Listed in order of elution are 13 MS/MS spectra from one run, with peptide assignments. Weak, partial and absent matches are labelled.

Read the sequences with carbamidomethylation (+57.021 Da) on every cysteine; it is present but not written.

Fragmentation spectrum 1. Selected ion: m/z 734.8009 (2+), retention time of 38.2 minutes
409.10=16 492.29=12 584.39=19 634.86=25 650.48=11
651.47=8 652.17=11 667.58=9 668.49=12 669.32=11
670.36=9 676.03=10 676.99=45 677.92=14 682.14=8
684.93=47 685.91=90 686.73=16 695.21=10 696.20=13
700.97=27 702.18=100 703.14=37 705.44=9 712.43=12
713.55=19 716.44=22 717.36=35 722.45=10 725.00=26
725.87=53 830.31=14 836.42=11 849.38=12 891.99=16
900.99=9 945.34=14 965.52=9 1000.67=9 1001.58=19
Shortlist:
  QES[+79.9663]VDQPEETAR [strong, 90%]
Formula: C55H90N17O28P
Matched intensity: 36%
Peak labels:
409.10=16 [unassigned] 492.29=12 [unassigned] 584.39=19 [unassigned] 634.86=25 [unassigned] 650.48=11 [unassigned]
651.47=8 [unassigned] 652.17=11 [unassigned] 667.58=9 [unassigned] 668.49=12 [unassigned] 669.32=11 [unassigned]
670.36=9 [unassigned] 676.03=10 [unassigned] 676.99=45 [unassigned] 677.92=14 [unassigned] 682.14=8 [unassigned]
684.93=47 [unassigned] 685.91=90 [parent-98(2+)] 686.73=16 [unassigned] 695.21=10 [unassigned] 696.20=13 [unassigned]
700.97=27 [unassigned] 702.18=100 [y6] 703.14=37 [y6 M+1] 705.44=9 [unassigned] 712.43=12 [unassigned]
713.55=19 [unassigned] 716.44=22 [unassigned] 717.36=35 [unassigned] 722.45=10 [unassigned] 725.00=26 [unassigned]
725.87=53 [parent-18(2+)] 830.31=14 [y7] 836.42=11 [unassigned] 849.38=12 [unassigned] 891.99=16 [unassigned]
900.99=9 [unassigned] 945.34=14 [y8] 965.52=9 [unassigned] 1000.67=9 [unassigned] 1001.58=19 [unassigned]

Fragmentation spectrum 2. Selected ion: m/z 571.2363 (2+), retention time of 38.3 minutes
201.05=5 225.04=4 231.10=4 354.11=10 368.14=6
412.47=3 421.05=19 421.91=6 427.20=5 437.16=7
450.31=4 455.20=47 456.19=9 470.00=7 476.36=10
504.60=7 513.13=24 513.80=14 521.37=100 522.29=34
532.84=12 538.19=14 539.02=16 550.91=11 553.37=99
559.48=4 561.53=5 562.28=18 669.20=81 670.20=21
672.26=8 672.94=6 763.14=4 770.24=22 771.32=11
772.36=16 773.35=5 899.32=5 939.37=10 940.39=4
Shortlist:
  ELETPS[+79.9663]EEK [strong, 90%]
Formula: C44H73N10O23P
Matched intensity: 35%
Peak labels:
201.05=5 [unassigned] 225.04=4 [b2-18] 231.10=4 [unassigned] 354.11=10 [b3-18] 368.14=6 [unassigned]
412.47=3 [unassigned] 421.05=19 [unassigned] 421.91=6 [unassigned] 427.20=5 [unassigned] 437.16=7 [unassigned]
450.31=4 [y7(2+)] 455.20=47 [b4-18] 456.19=9 [b4-18 M+1] 470.00=7 [unassigned] 476.36=10 [unassigned]
504.60=7 [unassigned] 513.13=24 [unassigned] 513.80=14 [unassigned] 521.37=100 [unassigned] 522.29=34 [unassigned]
532.84=12 [unassigned] 538.19=14 [unassigned] 539.02=16 [unassigned] 550.91=11 [unassigned] 553.37=99 [unassigned]
559.48=4 [unassigned] 561.53=5 [unassigned] 562.28=18 [parent-18(2+)] 669.20=81 [y5] 670.20=21 [y5 M+1]
672.26=8 [y6-98] 672.94=6 [unassigned] 763.14=4 [unassigned] 770.24=22 [y6] 771.32=11 [y6 M+1]
772.36=16 [unassigned] 773.35=5 [unassigned] 899.32=5 [y7] 939.37=10 [unassigned] 940.39=4 [unassigned]

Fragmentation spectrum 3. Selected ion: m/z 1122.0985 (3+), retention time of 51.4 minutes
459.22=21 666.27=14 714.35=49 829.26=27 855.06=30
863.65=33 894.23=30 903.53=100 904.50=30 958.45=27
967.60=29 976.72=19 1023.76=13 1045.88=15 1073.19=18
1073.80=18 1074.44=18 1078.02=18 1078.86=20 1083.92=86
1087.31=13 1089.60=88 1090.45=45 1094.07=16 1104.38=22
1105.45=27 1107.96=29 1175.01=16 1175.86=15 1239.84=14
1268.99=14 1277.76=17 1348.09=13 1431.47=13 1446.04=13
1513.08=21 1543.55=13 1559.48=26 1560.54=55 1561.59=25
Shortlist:
  ELVGDTGSQEGDNEQPS[+79.9663]GS[+79.9663]ETEEDPSASPQK [moderate, 65%]
  ELVGDTGSQEGDNEQPS[+79.9663]GSET[+79.9663]EEDPSASPQK [very weak, 10%]
  ELVGDTGSQEGDNEQPSGS[+79.9663]ET[+79.9663]EEDPSASPQK [very weak, 10%]
  anything else [very weak, 15%]
Peak labels, taking the likeliest candidate:
459.22=21 [y4] 666.27=14 [unassigned] 714.35=49 [y7] 829.26=27 [y8 or b16(2+)] 855.06=30 [y15(2+)]
863.65=33 [b17-98(2+)] 894.23=30 [unassigned] 903.53=100 [y16(2+)] 904.50=30 [unassigned] 958.45=27 [y9]
967.60=29 [y17(2+)] 976.72=19 [unassigned] 1023.76=13 [unassigned] 1045.88=15 [unassigned] 1073.19=18 [unassigned]
1073.80=18 [unassigned] 1074.44=18 [unassigned] 1078.02=18 [unassigned] 1078.86=20 [unassigned] 1083.92=86 [unassigned]
1087.31=13 [y10] 1089.60=88 [parent-98(3+)] 1090.45=45 [unassigned] 1094.07=16 [unassigned] 1104.38=22 [unassigned]
1105.45=27 [unassigned] 1107.96=29 [unassigned] 1175.01=16 [y21(2+)] 1175.86=15 [unassigned] 1239.84=14 [y22(2+)]
1268.99=14 [unassigned] 1277.76=17 [unassigned] 1348.09=13 [unassigned] 1431.47=13 [b14] 1446.04=13 [unassigned]
1513.08=21 [unassigned] 1543.55=13 [unassigned] 1559.48=26 [b15] 1560.54=55 [b30-98(2+)] 1561.59=25 [unassigned]

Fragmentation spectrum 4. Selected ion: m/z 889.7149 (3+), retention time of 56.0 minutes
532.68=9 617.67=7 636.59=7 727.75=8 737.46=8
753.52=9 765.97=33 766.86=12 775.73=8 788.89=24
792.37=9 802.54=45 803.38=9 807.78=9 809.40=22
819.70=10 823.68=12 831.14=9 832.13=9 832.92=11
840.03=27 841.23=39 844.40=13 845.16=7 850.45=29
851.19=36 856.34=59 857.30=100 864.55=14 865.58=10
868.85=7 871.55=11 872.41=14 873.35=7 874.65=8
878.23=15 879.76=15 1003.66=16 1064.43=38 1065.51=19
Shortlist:
  VEEHS[+79.9663]PLERDSLMPSDEASESSR [strong, 85%]
  anything else [very weak, 15%]
Formula: C104H168N31O47PS
Matched intensity: 40%
Peak labels:
532.68=9 [unassigned] 617.67=7 [unassigned] 636.59=7 [unassigned] 727.75=8 [b12-18(2+)] 737.46=8 [unassigned]
753.52=9 [b13-98(2+)] 765.97=33 [unassigned] 766.86=12 [unassigned] 775.73=8 [unassigned] 788.89=24 [unassigned]
792.37=9 [unassigned] 802.54=45 [b13(2+)] 803.38=9 [unassigned] 807.78=9 [unassigned] 809.40=22 [unassigned]
819.70=10 [unassigned] 823.68=12 [unassigned] 831.14=9 [unassigned] 832.13=9 [unassigned] 832.92=11 [unassigned]
840.03=27 [unassigned] 841.23=39 [unassigned] 844.40=13 [a7] 845.16=7 [unassigned] 850.45=29 [unassigned]
851.19=36 [b14(2+)] 856.34=59 [unassigned] 857.30=100 [parent-98(3+)] 864.55=14 [unassigned] 865.58=10 [unassigned]
868.85=7 [unassigned] 871.55=11 [unassigned] 872.41=14 [b7] 873.35=7 [b7 M+1] 874.65=8 [unassigned]
878.23=15 [unassigned] 879.76=15 [unassigned] 1003.66=16 [y18(2+)] 1064.43=38 [y10] 1065.51=19 [y10 M+1]

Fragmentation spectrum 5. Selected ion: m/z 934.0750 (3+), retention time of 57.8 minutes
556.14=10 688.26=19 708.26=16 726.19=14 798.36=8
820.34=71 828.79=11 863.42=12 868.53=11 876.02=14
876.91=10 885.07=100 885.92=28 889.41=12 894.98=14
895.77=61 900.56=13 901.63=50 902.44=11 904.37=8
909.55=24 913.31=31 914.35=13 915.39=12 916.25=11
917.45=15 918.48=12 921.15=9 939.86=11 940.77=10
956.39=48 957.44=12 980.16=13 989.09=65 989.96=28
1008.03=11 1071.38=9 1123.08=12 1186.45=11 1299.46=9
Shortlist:
  TPEDIS[+79.9663]TPPEGT[+79.9663]KPCLQTPVTSER [very weak, 20%]
  TPEDIST[+79.9663]PPEGT[+79.9663]KPCLQTPVTSER [very weak, 15%]
  TPEDIS[+79.9663]TPPEGTKPCLQT[+79.9663]PVTSER [very weak, 15%]
  TPEDIST[+79.9663]PPEGTKPCLQT[+79.9663]PVTSER [very weak, 10%]
  anything else [weak, 40%]
Peak labels, taking the likeliest candidate:
556.14=10 [b5] 688.26=19 [y6] 708.26=16 [b13-98(2+) or y12(2+)] 726.19=14 [b7-98] 798.36=8 [unassigned]
820.34=71 [unassigned] 828.79=11 [unassigned] 863.42=12 [unassigned] 868.53=11 [unassigned] 876.02=14 [unassigned]
876.91=10 [unassigned] 885.07=100 [unassigned] 885.92=28 [unassigned] 889.41=12 [unassigned] 894.98=14 [unassigned]
895.77=61 [unassigned] 900.56=13 [y23(3+) or y8-17] 901.63=50 [parent-98(3+)] 902.44=11 [unassigned] 904.37=8 [b8-17]
909.55=24 [unassigned] 913.31=31 [unassigned] 914.35=13 [unassigned] 915.39=12 [unassigned] 916.25=11 [unassigned]
917.45=15 [y8] 918.48=12 [unassigned] 921.15=9 [unassigned] 939.86=11 [unassigned] 940.77=10 [unassigned]
956.39=48 [unassigned] 957.44=12 [unassigned] 980.16=13 [unassigned] 989.09=65 [y17(2+)] 989.96=28 [unassigned]
1008.03=11 [b18-98(2+)] 1071.38=9 [unassigned] 1123.08=12 [y19(2+)] 1186.45=11 [b11-18] 1299.46=9 [unassigned]

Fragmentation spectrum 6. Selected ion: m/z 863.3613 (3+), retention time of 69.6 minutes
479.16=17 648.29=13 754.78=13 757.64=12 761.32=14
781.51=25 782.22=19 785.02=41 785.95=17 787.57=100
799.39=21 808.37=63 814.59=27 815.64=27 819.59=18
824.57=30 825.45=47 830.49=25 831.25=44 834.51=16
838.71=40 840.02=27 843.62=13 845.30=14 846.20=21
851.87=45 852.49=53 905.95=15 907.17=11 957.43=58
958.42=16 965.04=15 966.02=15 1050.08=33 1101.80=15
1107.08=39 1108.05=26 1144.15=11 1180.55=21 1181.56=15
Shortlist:
  DLFNGLDSEEENDGEEEVRPS[+79.9663]K [moderate, 80%]
  DLFNGLDS[+79.9663]EEENDGEEEVRPSK [very weak, 10%]
Peak labels, taking the likeliest candidate:
479.16=17 [unassigned] 648.29=13 [y5-18] 754.78=13 [unassigned] 757.64=12 [unassigned] 761.32=14 [unassigned]
781.51=25 [unassigned] 782.22=19 [unassigned] 785.02=41 [unassigned] 785.95=17 [unassigned] 787.57=100 [y20(3+)]
799.39=21 [y13(2+)] 808.37=63 [unassigned] 814.59=27 [unassigned] 815.64=27 [unassigned] 819.59=18 [unassigned]
824.57=30 [unassigned] 825.45=47 [y21(3+)] 830.49=25 [unassigned] 831.25=44 [unassigned] 834.51=16 [unassigned]
838.71=40 [unassigned] 840.02=27 [unassigned] 843.62=13 [unassigned] 845.30=14 [b8-17] 846.20=21 [unassigned]
851.87=45 [unassigned] 852.49=53 [unassigned] 905.95=15 [unassigned] 907.17=11 [unassigned] 957.43=58 [unassigned]
958.42=16 [unassigned] 965.04=15 [y16(2+)] 966.02=15 [unassigned] 1050.08=33 [y18(2+)] 1101.80=15 [unassigned]
1107.08=39 [y19(2+)] 1108.05=26 [unassigned] 1144.15=11 [unassigned] 1180.55=21 [y20(2+)] 1181.56=15 [unassigned]

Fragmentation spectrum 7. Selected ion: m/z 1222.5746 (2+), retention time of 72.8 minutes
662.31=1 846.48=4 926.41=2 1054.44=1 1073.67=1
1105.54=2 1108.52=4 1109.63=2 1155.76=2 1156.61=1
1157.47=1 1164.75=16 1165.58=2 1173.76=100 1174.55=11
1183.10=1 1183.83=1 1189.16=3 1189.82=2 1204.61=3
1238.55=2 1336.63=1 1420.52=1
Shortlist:
  SLPELDRDKS[+79.9663]DSETEGLVFAR [strong, 85%]
  anything else [very weak, 15%]
Formula: C100H163N28O41P
Matched intensity: 69%
Peak labels:
662.31=1 [unassigned] 846.48=4 [y15-98(2+)] 926.41=2 [unassigned] 1054.44=1 [unassigned] 1073.67=1 [unassigned]
1105.54=2 [unassigned] 1108.52=4 [y10] 1109.63=2 [y10 M+1] 1155.76=2 [unassigned] 1156.61=1 [unassigned]
1157.47=1 [unassigned] 1164.75=16 [unassigned] 1165.58=2 [unassigned] 1173.76=100 [parent-98(2+)] 1174.55=11 [unassigned]
1183.10=1 [unassigned] 1183.83=1 [unassigned] 1189.16=3 [unassigned] 1189.82=2 [unassigned] 1204.61=3 [b10-17]
1238.55=2 [b11-98] 1336.63=1 [unassigned] 1420.52=1 [unassigned]

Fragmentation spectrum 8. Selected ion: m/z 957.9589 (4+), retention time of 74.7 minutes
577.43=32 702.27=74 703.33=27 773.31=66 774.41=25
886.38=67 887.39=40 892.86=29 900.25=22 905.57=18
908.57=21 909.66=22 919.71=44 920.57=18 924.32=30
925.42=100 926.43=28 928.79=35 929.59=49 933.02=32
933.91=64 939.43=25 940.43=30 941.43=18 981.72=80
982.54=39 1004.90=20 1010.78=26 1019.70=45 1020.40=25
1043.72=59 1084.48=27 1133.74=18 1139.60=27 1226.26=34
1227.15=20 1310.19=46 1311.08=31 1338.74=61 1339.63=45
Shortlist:
  VEAIPNS[+79.9663]KSEEETS[+79.9663]PLVTHQNPAGPVAIAPELESK [very weak, 35%]
  VEAIPNSKS[+79.9663]EEETS[+79.9663]PLVTHQNPAGPVAIAPELESK [very weak, 30%]
  VEAIPNSKSEEET[+79.9663]S[+79.9663]PLVTHQNPAGPVAIAPELESK [very weak, 10%]
  VEAIPNS[+79.9663]KS[+79.9663]EEETSPLVTHQNPAGPVAIAPELESK [very weak, 5%]
  anything else [very weak, 20%]
Peak labels, taking the likeliest candidate:
577.43=32 [y11(2+)] 702.27=74 [y6] 703.33=27 [y6 M+1] 773.31=66 [y7] 774.41=25 [y7 M+1]
886.38=67 [y8] 887.39=40 [y8 M+1] 892.86=29 [b24(3+) or y25-18(3+)] 900.25=22 [unassigned] 905.57=18 [unassigned]
908.57=21 [b9-98] 909.66=22 [unassigned] 919.71=44 [unassigned] 920.57=18 [unassigned] 924.32=30 [unassigned]
925.42=100 [unassigned] 926.43=28 [unassigned] 928.79=35 [unassigned] 929.59=49 [unassigned] 933.02=32 [unassigned]
933.91=64 [parent-98(4+)] 939.43=25 [y9-18] 940.43=30 [unassigned] 941.43=18 [unassigned] 981.72=80 [unassigned]
982.54=39 [unassigned] 1004.90=20 [unassigned] 1010.78=26 [unassigned] 1019.70=45 [b28(3+)] 1020.40=25 [unassigned]
1043.72=59 [unassigned] 1084.48=27 [y21(2+)] 1133.74=18 [unassigned] 1139.60=27 [y31(3+)] 1226.26=34 [b21(2+)]
1227.15=20 [unassigned] 1310.19=46 [b23(2+)] 1311.08=31 [unassigned] 1338.74=61 [b24(2+)] 1339.63=45 [unassigned]

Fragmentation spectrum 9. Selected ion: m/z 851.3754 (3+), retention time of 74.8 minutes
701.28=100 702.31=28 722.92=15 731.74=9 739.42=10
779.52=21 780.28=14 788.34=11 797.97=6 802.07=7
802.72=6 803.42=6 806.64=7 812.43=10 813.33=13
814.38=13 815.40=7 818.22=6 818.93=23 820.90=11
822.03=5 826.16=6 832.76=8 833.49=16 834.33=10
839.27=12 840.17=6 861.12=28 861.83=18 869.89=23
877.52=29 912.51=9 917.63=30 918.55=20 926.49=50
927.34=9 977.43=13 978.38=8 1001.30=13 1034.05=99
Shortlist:
  QNS[+79.9663]ATERADS[+79.9663]IEIYIPEAQTR [weak, 60%]
  QNS[+79.9663]AT[+79.9663]ERADSIEIYIPEAQTR [very weak, 15%]
  QNSAT[+79.9663]ERADS[+79.9663]IEIYIPEAQTR [very weak, 10%]
Peak labels, taking the likeliest candidate:
701.28=100 [y6] 702.31=28 [y6 M+1] 722.92=15 [unassigned] 731.74=9 [b12(2+)] 739.42=10 [b13-98(2+)]
779.52=21 [unassigned] 780.28=14 [unassigned] 788.34=11 [b13(2+)] 797.97=6 [unassigned] 802.07=7 [unassigned]
802.72=6 [unassigned] 803.42=6 [unassigned] 806.64=7 [unassigned] 812.43=10 [unassigned] 813.33=13 [unassigned]
814.38=13 [unassigned] 815.40=7 [unassigned] 818.22=6 [unassigned] 818.93=23 [parent-98(3+)] 820.90=11 [b14-98(2+)]
822.03=5 [unassigned] 826.16=6 [unassigned] 832.76=8 [unassigned] 833.49=16 [unassigned] 834.33=10 [unassigned]
839.27=12 [unassigned] 840.17=6 [unassigned] 861.12=28 [unassigned] 861.83=18 [unassigned] 869.89=23 [b14(2+)]
877.52=29 [b15-98(2+)] 912.51=9 [unassigned] 917.63=30 [unassigned] 918.55=20 [unassigned] 926.49=50 [b15(2+)]
927.34=9 [unassigned] 977.43=13 [y8] 978.38=8 [y8 M+1] 1001.30=13 [unassigned] 1034.05=99 [unassigned]

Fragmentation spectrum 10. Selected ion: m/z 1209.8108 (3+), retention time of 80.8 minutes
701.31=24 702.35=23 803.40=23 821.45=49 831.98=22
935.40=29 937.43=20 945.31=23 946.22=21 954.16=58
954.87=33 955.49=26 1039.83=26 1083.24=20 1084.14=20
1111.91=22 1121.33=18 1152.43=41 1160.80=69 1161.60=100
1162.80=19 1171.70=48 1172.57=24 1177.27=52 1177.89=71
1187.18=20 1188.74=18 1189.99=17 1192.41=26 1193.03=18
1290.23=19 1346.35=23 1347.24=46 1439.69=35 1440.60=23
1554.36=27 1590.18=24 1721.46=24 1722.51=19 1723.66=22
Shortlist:
  GQTYATEWS[+79.9663]DDESGNPFGGNEANGGANPFEDDAK [weak, 50%]
  GQTYATEWSDDES[+79.9663]GNPFGGNEANGGANPFEDDAK [very weak, 20%]
  GQTYAT[+79.9663]EWSDDESGNPFGGNEANGGANPFEDDAK [very weak, 5%]
  GQT[+79.9663]YATEWSDDESGNPFGGNEANGGANPFEDDAK [very weak, 5%]
  anything else [very weak, 20%]
Peak labels, taking the likeliest candidate:
701.31=24 [unassigned] 702.35=23 [unassigned] 803.40=23 [y16(2+) or y7-18] 821.45=49 [y7] 831.98=22 [y17(2+)]
935.40=29 [y8] 937.43=20 [b8] 945.31=23 [unassigned] 946.22=21 [unassigned] 954.16=58 [y19(2+)]
954.87=33 [unassigned] 955.49=26 [unassigned] 1039.83=26 [y21(2+)] 1083.24=20 [y22(2+)] 1084.14=20 [unassigned]
1111.91=22 [unassigned] 1121.33=18 [b10-98] 1152.43=41 [unassigned] 1160.80=69 [unassigned] 1161.60=100 [unassigned]
1162.80=19 [unassigned] 1171.70=48 [unassigned] 1172.57=24 [unassigned] 1177.27=52 [parent-98(3+)] 1177.89=71 [unassigned]
1187.18=20 [unassigned] 1188.74=18 [unassigned] 1189.99=17 [unassigned] 1192.41=26 [unassigned] 1193.03=18 [unassigned]
1290.23=19 [unassigned] 1346.35=23 [y26(2+)] 1347.24=46 [b26(2+)] 1439.69=35 [unassigned] 1440.60=23 [unassigned]
1554.36=27 [y29(2+)] 1590.18=24 [unassigned] 1721.46=24 [b15] 1722.51=19 [b15 M+1] 1723.66=22 [unassigned]

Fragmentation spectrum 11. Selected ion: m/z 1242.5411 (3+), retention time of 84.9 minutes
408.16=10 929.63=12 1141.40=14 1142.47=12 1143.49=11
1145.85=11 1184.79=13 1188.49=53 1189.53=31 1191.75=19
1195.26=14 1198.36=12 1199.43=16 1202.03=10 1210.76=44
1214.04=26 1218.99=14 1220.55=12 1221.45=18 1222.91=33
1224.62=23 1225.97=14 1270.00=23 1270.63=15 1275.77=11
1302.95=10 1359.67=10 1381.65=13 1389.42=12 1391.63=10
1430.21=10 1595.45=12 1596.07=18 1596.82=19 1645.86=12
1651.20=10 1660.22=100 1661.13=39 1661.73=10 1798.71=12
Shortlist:
  LKS[+79.9663]VEEEMDPMTEEEAPDAGLGVPQQDAIQPEY [weak, 55%]
  LKSVEEEMDPMT[+79.9663]EEEAPDAGLGVPQQDAIQPEY [very weak, 5%]
  anything else [weak, 40%]
Peak labels, taking the likeliest candidate:
408.16=10 [y3] 929.63=12 [b15(2+)] 1141.40=14 [b9] 1142.47=12 [b9 M+1] 1143.49=11 [unassigned]
1145.85=11 [unassigned] 1184.79=13 [unassigned] 1188.49=53 [y10] 1189.53=31 [y10 M+1] 1191.75=19 [b21(2+)]
1195.26=14 [unassigned] 1198.36=12 [unassigned] 1199.43=16 [unassigned] 1202.03=10 [unassigned] 1210.76=44 [unassigned]
1214.04=26 [unassigned] 1218.99=14 [unassigned] 1220.55=12 [unassigned] 1221.45=18 [b10-17] 1222.91=33 [unassigned]
1224.62=23 [unassigned] 1225.97=14 [unassigned] 1270.00=23 [b23(2+)] 1270.63=15 [y11-17] 1275.77=11 [unassigned]
1302.95=10 [unassigned] 1359.67=10 [unassigned] 1381.65=13 [unassigned] 1389.42=12 [unassigned] 1391.63=10 [unassigned]
1430.21=10 [unassigned] 1595.45=12 [unassigned] 1596.07=18 [b29(2+)] 1596.82=19 [unassigned] 1645.86=12 [unassigned]
1651.20=10 [b30-17(2+) or b30-18(2+)] 1660.22=100 [b30(2+)] 1661.13=39 [unassigned] 1661.73=10 [unassigned] 1798.71=12 [unassigned]

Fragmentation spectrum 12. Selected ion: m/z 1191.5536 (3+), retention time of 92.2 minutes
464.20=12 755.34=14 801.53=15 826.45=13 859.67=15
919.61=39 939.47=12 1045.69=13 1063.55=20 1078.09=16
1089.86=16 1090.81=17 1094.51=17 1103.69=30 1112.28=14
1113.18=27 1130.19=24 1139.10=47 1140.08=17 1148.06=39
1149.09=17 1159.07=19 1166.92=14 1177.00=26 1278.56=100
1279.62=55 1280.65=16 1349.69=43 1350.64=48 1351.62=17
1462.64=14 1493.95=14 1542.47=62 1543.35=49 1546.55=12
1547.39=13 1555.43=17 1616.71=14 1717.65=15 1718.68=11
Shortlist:
  ENVFPGS[+79.9663]TTRTFCGTPDYIAPEIIAYQPYGK [weak, 45%]
  ENVFPGST[+79.9663]TRTFCGTPDYIAPEIIAYQPYGK [very weak, 10%]
  ENVFPGSTT[+79.9663]RTFCGTPDYIAPEIIAYQPYGK [very weak, 10%]
  ENVFPGSTTRTFCGT[+79.9663]PDYIAPEIIAYQPYGK [very weak, 10%]
  anything else [very weak, 25%]
Peak labels, taking the likeliest candidate:
464.20=12 [y4] 755.34=14 [y6] 801.53=15 [unassigned] 826.45=13 [y7] 859.67=15 [unassigned]
919.61=39 [y16(2+)] 939.47=12 [y8] 1045.69=13 [unassigned] 1063.55=20 [b19-98(2+)] 1078.09=16 [unassigned]
1089.86=16 [unassigned] 1090.81=17 [unassigned] 1094.51=17 [unassigned] 1103.69=30 [b19-18(2+)] 1112.28=14 [b19(2+)]
1113.18=27 [unassigned] 1130.19=24 [unassigned] 1139.10=47 [b20-18(2+)] 1140.08=17 [unassigned] 1148.06=39 [b20(2+)]
1149.09=17 [unassigned] 1159.07=19 [parent-98(3+)] 1166.92=14 [unassigned] 1177.00=26 [unassigned] 1278.56=100 [y11]
1279.62=55 [y11 M+1] 1280.65=16 [unassigned] 1349.69=43 [y12] 1350.64=48 [unassigned] 1351.62=17 [unassigned]
1462.64=14 [y13] 1493.95=14 [y26(2+)] 1542.47=62 [y27(2+)] 1543.35=49 [unassigned] 1546.55=12 [b27-18(2+) or b27-17(2+)]
1547.39=13 [unassigned] 1555.43=17 [b27(2+)] 1616.71=14 [b14-18] 1717.65=15 [b15-18] 1718.68=11 [b15-18 M+1]

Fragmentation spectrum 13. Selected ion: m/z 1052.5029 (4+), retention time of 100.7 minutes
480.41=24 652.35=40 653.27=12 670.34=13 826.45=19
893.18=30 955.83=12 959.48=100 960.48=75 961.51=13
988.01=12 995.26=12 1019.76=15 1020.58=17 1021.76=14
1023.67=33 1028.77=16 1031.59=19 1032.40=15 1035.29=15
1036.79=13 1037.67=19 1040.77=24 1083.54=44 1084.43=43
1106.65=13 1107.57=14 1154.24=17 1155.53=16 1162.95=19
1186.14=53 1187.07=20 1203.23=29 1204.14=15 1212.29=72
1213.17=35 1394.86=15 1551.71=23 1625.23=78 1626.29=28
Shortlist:
  SQQQKPEEEAVSSSQS[+79.9663]PTATEIPGPLGSGLM[+15.9949]PPLPFFNK [very weak, 30%]
  SQQQKPEEEAVS[+79.9663]SSQSPTATEIPGPLGSGLM[+15.9949]PPLPFFNK [very weak, 5%]
  SQQQKPEEEAVSSS[+79.9663]QSPTATEIPGPLGSGLM[+15.9949]PPLPFFNK [very weak, 5%]
  SQQQKPEEEAVSS[+79.9663]SQSPTATEIPGPLGSGLM[+15.9949]PPLPFFNK [very weak, 5%]
  anything else [weak, 55%]
Peak labels, taking the likeliest candidate:
480.41=24 [y8(2+)] 652.35=40 [y5] 653.27=12 [y5 M+1] 670.34=13 [unassigned] 826.45=19 [b7]
893.18=30 [y17(2+)] 955.83=12 [b18-98(2+)] 959.48=100 [y8] 960.48=75 [y8 M+1] 961.51=13 [unassigned]
988.01=12 [unassigned] 995.26=12 [unassigned] 1019.76=15 [unassigned] 1020.58=17 [unassigned] 1021.76=14 [unassigned]
1023.67=33 [unassigned] 1028.77=16 [unassigned] 1031.59=19 [b19-18(2+)] 1032.40=15 [unassigned] 1035.29=15 [unassigned]
1036.79=13 [unassigned] 1037.67=19 [unassigned] 1040.77=24 [b19(2+)] 1083.54=44 [unassigned] 1084.43=43 [unassigned]
1106.65=13 [y9 or b21-98(2+)] 1107.57=14 [unassigned] 1154.24=17 [unassigned] 1155.53=16 [b10 or b21(2+)] 1162.95=19 [b22-98(2+)]
1186.14=53 [unassigned] 1187.07=20 [unassigned] 1203.23=29 [b22-18(2+)] 1204.14=15 [unassigned] 1212.29=72 [b22(2+)]
1213.17=35 [unassigned] 1394.86=15 [unassigned] 1551.71=23 [b30(2+)] 1625.23=78 [b31(2+)] 1626.29=28 [unassigned]

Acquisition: Biological source: Mus musculus. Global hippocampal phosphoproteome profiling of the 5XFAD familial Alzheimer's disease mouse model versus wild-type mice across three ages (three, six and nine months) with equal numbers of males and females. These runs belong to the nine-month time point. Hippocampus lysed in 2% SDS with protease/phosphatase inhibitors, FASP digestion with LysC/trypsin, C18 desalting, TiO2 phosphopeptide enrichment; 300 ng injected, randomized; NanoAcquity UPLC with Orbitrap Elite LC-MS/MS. Sample conditions: material: hippocampus; time: 9 months of age; extract: TiO2-enriched phosphopeptides. Enzymatic digestion was performed using trypsin. The measurements used LTQ Orbitrap Elite as the mass spectrometer and CID for fragmentation. Low-resolution MS/MS; allow 0.5 m/z on fragment masses.